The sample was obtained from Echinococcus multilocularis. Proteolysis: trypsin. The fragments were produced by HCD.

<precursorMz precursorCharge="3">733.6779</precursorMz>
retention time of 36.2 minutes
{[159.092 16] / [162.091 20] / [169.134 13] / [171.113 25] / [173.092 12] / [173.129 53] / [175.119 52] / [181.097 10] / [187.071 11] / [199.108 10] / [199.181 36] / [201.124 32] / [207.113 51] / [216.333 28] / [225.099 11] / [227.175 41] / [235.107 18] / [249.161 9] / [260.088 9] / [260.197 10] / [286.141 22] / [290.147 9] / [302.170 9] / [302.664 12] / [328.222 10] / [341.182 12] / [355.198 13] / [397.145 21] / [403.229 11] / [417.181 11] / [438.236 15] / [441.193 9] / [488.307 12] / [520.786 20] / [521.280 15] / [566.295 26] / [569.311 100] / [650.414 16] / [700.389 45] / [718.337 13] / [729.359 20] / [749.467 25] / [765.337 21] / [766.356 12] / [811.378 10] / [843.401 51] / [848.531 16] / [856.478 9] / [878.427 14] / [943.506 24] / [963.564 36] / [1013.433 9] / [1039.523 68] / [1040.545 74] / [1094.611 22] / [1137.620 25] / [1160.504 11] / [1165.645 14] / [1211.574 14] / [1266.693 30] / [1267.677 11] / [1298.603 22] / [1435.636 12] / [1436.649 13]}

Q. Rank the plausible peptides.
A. FSDGLMIHSGDPVNYYIDR - 0.99

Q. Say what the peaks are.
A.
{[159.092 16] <none> / [162.091 20] <none> / [169.134 13] <none> / [171.113 25] <none> / [173.092 12] <none> / [173.129 53] <none> / [175.119 52] <y1> / [181.097 10] <none> / [187.071 11] <none> / [199.108 10] <none> / [199.181 36] <none> / [201.124 32] <none> / [207.113 51] <a2> / [216.333 28] <none> / [225.099 11] <none> / [227.175 41] <none> / [235.107 18] <b2> / [249.161 9] <none> / [260.088 9] <internal-SDG> / [260.197 10] <none> / [286.141 22] <internal-DGL> / [290.147 9] <y2> / [302.170 9] <none> / [302.664 12] <none> / [328.222 10] <none> / [341.182 12] <none> / [355.198 13] <none> / [397.145 21] <internal-HSGD> / [403.229 11] <y3> / [417.181 11] <internal-DGLM> / [438.236 15] <none> / [441.193 9] <none> / [488.307 12] <none> / [520.786 20] <none> / [521.280 15] <none> / [566.295 26] <y4> / [569.311 100] <none> / [650.414 16] <none> / [700.389 45] <none> / [718.337 13] <y12++> / [729.359 20] <y5> / [749.467 25] <none> / [765.337 21] <none> / [766.356 12] <y13-NH3++> / [811.378 10] <none> / [843.401 51] <y6> / [848.531 16] <none> / [856.478 9] <none> / [878.427 14] <none> / [943.506 24] <none> / [963.564 36] <none> / [1013.433 9] <none> / [1039.523 68] <y8> / [1040.545 74] <none> / [1094.611 22] <none> / [1137.620 25] <none> / [1160.504 11] <b11> / [1165.645 14] <none> / [1211.574 14] <y10> / [1266.693 30] <none> / [1267.677 11] <none> / [1298.603 22] <y11> / [1435.636 12] <none> / [1436.649 13] <none>}
Probable second peptide in the scan: LLTPPSGVPDDLIK, charge 2, m/z 732.92; its peaks: b2 227.18, y2 260.20, b3 328.22, y4 488.31, y6 700.39, y8 856.48, y9 943.51, y11 1137.62